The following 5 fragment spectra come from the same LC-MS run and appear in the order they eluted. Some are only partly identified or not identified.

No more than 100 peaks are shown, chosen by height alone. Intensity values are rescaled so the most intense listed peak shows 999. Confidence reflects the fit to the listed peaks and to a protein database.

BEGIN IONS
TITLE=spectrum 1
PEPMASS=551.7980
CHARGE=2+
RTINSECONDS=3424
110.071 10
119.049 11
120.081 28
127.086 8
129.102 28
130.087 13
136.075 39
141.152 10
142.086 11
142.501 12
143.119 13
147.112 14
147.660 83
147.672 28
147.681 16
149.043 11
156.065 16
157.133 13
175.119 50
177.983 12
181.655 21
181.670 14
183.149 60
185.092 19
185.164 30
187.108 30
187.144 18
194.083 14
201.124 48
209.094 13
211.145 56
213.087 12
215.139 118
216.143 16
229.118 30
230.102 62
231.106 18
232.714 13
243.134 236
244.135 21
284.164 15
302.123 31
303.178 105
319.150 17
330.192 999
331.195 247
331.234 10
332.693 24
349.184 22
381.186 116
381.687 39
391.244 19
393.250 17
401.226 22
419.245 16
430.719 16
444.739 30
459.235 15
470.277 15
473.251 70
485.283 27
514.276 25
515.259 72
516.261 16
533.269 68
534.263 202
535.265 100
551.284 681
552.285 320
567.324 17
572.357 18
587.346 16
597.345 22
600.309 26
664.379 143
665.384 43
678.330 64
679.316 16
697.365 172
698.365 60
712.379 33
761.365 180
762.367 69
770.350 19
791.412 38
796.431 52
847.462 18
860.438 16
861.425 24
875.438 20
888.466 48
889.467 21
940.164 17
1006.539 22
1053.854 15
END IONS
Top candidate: LTPLYPN(deam)QR (leaning, 80%)
Neutral mass: 1101.581 Da
Peaks accounted for: imm(Y) = 136.075, y1 = 175.119, a2 = 187.144, b2 = 215.139, b2 isotope = 216.143, y2 = 303.178, y7 2+ = 444.739, y4 = 515.259, y4 isotope = 516.261, y5 = 678.330, y6 = 791.412, y7 = 888.466, y7 isotope = 889.467

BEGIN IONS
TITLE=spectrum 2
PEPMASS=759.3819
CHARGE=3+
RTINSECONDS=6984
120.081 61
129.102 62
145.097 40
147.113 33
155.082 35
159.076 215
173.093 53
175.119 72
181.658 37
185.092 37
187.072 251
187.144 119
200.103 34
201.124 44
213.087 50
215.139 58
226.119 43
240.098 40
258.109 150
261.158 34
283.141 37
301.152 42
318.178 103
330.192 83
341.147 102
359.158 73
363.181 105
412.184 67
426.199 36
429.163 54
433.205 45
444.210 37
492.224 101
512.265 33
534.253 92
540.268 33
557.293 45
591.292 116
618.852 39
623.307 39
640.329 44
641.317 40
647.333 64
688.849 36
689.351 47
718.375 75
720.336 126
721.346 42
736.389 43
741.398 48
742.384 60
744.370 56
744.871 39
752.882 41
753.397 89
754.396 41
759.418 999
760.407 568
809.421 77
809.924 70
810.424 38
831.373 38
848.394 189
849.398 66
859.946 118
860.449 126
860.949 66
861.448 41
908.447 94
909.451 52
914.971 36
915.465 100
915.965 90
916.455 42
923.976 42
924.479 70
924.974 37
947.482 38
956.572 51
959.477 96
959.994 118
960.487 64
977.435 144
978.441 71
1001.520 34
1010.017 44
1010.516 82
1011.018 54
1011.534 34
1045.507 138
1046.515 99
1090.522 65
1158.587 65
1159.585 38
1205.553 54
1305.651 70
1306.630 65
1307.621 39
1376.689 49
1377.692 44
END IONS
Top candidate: DAATAQTLQAFLHW(kyn)AITDGNK (fairly confident, 90%)
Precursor error: +0.2 ppm; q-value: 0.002; From protein: Phosphate-binding protein PstS 1 (pstS1, P9WGU1); Neutral mass: 2275.124 Da; Stretches of unproven order: D1-A2
Peaks accounted for: imm(F) = 120.081, y1-H2O = 129.102, int. AT-CO = 145.097, y1 = 147.113, int. AT-H2O = 155.082, a2 = 159.076, int. AT = 173.093, b2 = 187.072, int. TL-CO = 187.144, int. AQ = 200.103, int. TL = 215.139, b3-H2O = 240.098, b3 = 258.109, y2 = 261.158, y3-NH3 = 301.152, y3 = 318.178, b4-H2O = 341.147, b4 = 359.158, b5-H2O = 412.184, y4 = 433.205, int. LHW(kyn)A = 512.265, y5 = 534.253, y6 = 647.333, y12 2+ = 688.849, y12 2+ isotope = 689.351, y7 = 718.375, y13-NH3 2+ = 744.370, y13-NH3 2+ isotope = 744.871, y13 2+ = 752.882, y14 2+ = 809.421, y14 2+ isotope = 809.924, y14 2+ 2nd isotope = 810.424, y15 2+ = 859.946, y15 2+ isotope = 860.449, y15 2+ 2nd isotope = 860.949, y15 2+ 3rd isotope = 861.448, y8 = 908.447, y8 isotope = 909.451, y16-H2O 2+ = 914.971, y16-NH3 2+ = 915.465, y16-NH3 2+ isotope = 915.965, y16 2+ = 923.976, y16 2+ isotope = 924.479, y16 2+ 2nd isotope = 924.974, y18 2+ = 1010.017, y18 2+ isotope = 1010.516, y18 2+ 2nd isotope = 1011.018, y9 = 1045.507, y9 isotope = 1046.515, y10 = 1158.587, y10 isotope = 1159.585, y11 = 1305.651, y12 = 1376.689, y12 isotope = 1377.692

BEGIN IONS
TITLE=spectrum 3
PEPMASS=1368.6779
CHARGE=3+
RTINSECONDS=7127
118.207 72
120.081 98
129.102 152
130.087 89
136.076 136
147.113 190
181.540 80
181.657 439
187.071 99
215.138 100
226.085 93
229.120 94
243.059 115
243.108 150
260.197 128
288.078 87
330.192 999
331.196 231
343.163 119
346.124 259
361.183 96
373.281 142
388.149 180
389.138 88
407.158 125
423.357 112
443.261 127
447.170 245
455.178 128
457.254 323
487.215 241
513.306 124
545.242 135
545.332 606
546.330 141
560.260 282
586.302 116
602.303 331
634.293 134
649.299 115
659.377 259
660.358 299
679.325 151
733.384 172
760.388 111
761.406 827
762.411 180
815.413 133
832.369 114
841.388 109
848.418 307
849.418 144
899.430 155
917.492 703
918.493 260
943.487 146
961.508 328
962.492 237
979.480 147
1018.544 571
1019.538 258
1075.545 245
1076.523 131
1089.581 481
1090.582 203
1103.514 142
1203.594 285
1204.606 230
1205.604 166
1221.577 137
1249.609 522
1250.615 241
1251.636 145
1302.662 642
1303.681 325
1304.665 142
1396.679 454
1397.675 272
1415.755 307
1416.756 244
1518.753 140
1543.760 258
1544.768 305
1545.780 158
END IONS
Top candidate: KALEAGYDLNQVLTTEDLVSGENVFFC(cam)ATGVTDGDLLK at M+1 (fairly confident, 95%)
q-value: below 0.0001; From protein: Fructose-1,6-bisphosphatase class 2 (glpX, P9WN21); Neutral mass: 4103.012 Da (M+1 peak); Stretches of unproven order: K1-A5, G6-Y7, T14-V24, G30-V31, G34-D35
Peaks accounted for: imm(F) = 120.081, y1-H2O = 129.102, y1-NH3 = 130.087, imm(Y) = 136.076, y1 = 147.113, int. GE = 187.071, int. LT = 215.138, int. DL = 229.120, int. NQ = 243.108, y2 = 260.197, int. DLN = 343.163, int. TED = 346.124, y3 = 373.281, int. SGEN = 388.149, int. AGYD = 407.158, int. TTED = 447.170, int. FFC(cam) = 455.178, b5 = 513.306, y5 = 545.332, b11 2+ = 602.303, y6 = 660.358, b7 = 733.384, y7 = 761.406, y7 isotope = 762.411, b8 = 848.418, b8 isotope = 849.418, y9 = 917.492, y9 isotope = 918.493, b9-H2O = 943.487, b9 = 961.508, y10 = 1018.544, b10 = 1075.545, y11 = 1089.581, y11 isotope = 1090.582, b11 = 1203.594, b11 isotope = 1204.606, b11 2nd isotope = 1205.604, y12 = 1249.609, y12 isotope = 1250.615, b12 = 1302.662, y13 = 1396.679, y13 isotope = 1397.675, b13 = 1415.755, b13 isotope = 1416.756, y14 = 1543.760, y14 isotope = 1544.768, y14 2nd isotope = 1545.780

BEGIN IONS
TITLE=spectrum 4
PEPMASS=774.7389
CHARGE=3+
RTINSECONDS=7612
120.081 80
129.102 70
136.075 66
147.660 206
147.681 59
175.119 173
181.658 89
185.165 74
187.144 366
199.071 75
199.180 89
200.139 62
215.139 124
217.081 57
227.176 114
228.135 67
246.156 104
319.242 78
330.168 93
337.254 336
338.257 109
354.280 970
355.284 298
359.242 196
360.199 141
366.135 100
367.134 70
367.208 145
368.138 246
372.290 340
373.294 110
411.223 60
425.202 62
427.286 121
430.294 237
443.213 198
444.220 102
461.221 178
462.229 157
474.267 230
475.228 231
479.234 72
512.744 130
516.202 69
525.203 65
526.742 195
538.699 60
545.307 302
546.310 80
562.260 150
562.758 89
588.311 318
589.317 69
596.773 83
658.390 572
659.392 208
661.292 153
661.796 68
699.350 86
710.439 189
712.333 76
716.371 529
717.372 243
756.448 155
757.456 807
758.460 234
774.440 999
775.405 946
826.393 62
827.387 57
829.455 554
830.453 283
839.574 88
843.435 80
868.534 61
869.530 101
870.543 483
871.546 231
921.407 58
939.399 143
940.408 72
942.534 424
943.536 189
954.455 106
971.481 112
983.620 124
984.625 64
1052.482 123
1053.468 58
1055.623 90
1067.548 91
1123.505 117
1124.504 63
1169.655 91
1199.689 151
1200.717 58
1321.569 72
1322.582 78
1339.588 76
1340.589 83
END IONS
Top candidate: VAW(kyn)M(ox)SESQLASEILVIADLAR (fairly confident, 85%)
Precursor error: +0.5 ppm; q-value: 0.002; From protein: ESX-1 secretion-associated protein EspD (espD, P9WJD5); Neutral mass: 2321.195 Da; Stretches of unproven order: V1-S7, S11-E12
Peaks accounted for: y1 = 175.119, y2 = 246.156, int. SEI = 330.168, y3 = 359.242, y4 = 474.267, y5 = 545.307, y5 isotope = 546.310, y6 = 658.390, y6 isotope = 659.392, y14 2+ = 756.448, y7 = 757.456, y7 isotope = 758.460, y8 = 870.543, y8 isotope = 871.546, b8 = 939.399, b8 isotope = 940.408, y9 = 983.620, y9 isotope = 984.625, b9 = 1052.482, y19-H2O 2+ = 1067.548, b10 = 1123.505, b10 isotope = 1124.504, y11 = 1199.689, b12-H2O = 1321.569, b12-NH3 = 1322.582, b12 = 1339.588, b12 isotope = 1340.589

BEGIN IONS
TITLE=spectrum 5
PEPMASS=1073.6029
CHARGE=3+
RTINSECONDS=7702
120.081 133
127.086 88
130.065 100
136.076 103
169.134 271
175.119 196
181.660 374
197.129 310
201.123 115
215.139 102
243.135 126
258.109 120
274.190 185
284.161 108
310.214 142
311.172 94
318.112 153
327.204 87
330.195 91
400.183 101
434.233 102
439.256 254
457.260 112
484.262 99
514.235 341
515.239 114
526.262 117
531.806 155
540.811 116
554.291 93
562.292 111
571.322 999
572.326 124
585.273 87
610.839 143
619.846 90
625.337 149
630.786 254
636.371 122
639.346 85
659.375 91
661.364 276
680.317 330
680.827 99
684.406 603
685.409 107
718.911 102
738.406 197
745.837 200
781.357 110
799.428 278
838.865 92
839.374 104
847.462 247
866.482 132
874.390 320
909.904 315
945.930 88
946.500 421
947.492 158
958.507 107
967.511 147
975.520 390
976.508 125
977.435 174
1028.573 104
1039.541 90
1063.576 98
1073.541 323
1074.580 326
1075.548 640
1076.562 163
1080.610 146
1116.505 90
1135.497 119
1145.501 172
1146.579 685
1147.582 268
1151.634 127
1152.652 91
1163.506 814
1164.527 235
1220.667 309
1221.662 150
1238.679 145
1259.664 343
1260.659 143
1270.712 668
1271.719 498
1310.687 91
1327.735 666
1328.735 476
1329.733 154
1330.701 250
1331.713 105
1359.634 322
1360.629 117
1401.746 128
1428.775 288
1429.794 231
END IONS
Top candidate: LPGSAAAAVQTLASPVLELTGPVVQSVVQTTGR at M+1 (confident, 98%)
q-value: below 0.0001; From protein: Probable cation-transporting ATPase I (ctpI, P9WPS5); Neutral mass: 3217.787 Da (M+1 peak); Stretches of unproven order: L1-A8, P15-L19, P22-V24, S26-V27, T30-G32
Peaks accounted for: y1 = 175.119, int. SPV = 284.161, int. PVL = 310.214, int. VVQ = 327.204, y4 = 434.233, int. PVLE = 439.256, y5 = 562.292, b8 = 639.346, y6 = 661.364, b9 = 738.406, y8 = 847.462, b10 = 866.482, y9-NH3 = 958.507, b11 = 967.511, y9 = 975.520, b12-NH3 = 1063.576, b12 = 1080.610, b13 = 1151.634, b14-H2O = 1220.667, b14-H2O isotope = 1221.662, b14 = 1238.679, y12 = 1270.712, y12 isotope = 1271.719, y13-NH3 = 1310.687, y13 = 1327.735, y13 isotope = 1328.735, y13 2nd isotope = 1329.733, y14 = 1428.775

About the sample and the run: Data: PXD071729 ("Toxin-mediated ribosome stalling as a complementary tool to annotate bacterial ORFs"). Taxon: Mycobacterium tuberculosis H37Rv. The peptides come from proteins digested with trypsin. Instrument for these spectra: Orbitrap Eclipse.